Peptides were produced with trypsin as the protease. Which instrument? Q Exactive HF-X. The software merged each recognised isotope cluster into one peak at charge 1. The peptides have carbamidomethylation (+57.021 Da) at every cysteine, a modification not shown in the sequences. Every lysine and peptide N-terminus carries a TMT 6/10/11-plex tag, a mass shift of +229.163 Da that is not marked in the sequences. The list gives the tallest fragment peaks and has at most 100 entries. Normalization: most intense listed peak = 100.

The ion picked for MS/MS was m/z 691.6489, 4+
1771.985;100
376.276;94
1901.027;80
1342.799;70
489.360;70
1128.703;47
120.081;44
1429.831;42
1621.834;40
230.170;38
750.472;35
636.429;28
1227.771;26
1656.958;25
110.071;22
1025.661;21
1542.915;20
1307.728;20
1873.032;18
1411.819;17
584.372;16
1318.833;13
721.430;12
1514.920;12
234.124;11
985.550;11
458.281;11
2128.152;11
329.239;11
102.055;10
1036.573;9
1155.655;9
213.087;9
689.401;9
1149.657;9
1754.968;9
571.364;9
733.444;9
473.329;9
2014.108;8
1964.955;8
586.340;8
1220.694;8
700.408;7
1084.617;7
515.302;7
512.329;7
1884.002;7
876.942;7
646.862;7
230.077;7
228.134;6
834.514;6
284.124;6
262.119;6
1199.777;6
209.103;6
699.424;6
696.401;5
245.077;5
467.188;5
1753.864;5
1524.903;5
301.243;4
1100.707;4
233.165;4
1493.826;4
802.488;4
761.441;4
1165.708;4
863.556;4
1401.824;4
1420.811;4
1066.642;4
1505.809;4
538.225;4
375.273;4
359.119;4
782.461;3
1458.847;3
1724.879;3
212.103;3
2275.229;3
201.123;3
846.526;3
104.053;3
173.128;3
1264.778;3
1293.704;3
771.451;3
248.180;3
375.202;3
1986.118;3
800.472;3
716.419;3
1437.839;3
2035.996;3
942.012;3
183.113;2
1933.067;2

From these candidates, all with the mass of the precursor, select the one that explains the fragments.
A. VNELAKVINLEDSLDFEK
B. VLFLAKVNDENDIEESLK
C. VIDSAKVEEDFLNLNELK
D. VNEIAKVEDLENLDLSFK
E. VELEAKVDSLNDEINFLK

Answer: E, VELEAKVDSLNDEINFLK. Matching b and y ions: 2 for A, 4 for B, 5 for C, 3 for D and 21 for E.

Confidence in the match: 0.99
Interpreted peaks: y1 = 376.276, y2 = 489.360, y3 = 636.429, y4 = 750.472, y5 = 863.556, b1 = 329.239, b2 = 458.281, b3 = 571.364, b4 = 700.408, b5 = 771.451, b6 = 1128.703, b7 = 1227.771, b8 = 1342.799, b9 = 1429.831, b10 = 1542.915, b11 = 1656.958, b12 = 1771.985, b13 = 1901.027, b14 = 2014.108, b15 = 2128.152, b16 = 2275.229, y4-NH3 = 733.444, y5-NH3 = 846.526, b9-H2O = 1411.819, b10-H2O = 1524.903, b12-NH3 = 1754.968, b13-NH3 = 1884.002, b13-H2O^2 = 942.012, a1 = 301.243, a6 = 1100.707, a7 = 1199.777, a10 = 1514.920, a13 = 1873.032, a14 = 1986.118, internal-SL-CO = 173.128, internal-SL-H2O = 183.113, internal-SL = 201.123, internal-LN = 228.134, internal-ND = 230.077, internal-NF-CO = 234.124, internal-DE = 245.077, internal-NF = 262.119, internal-NDE = 359.119, internal-INF = 375.202, imm. E = 102.055, imm. F = 120.081, cleaved tag = 230.170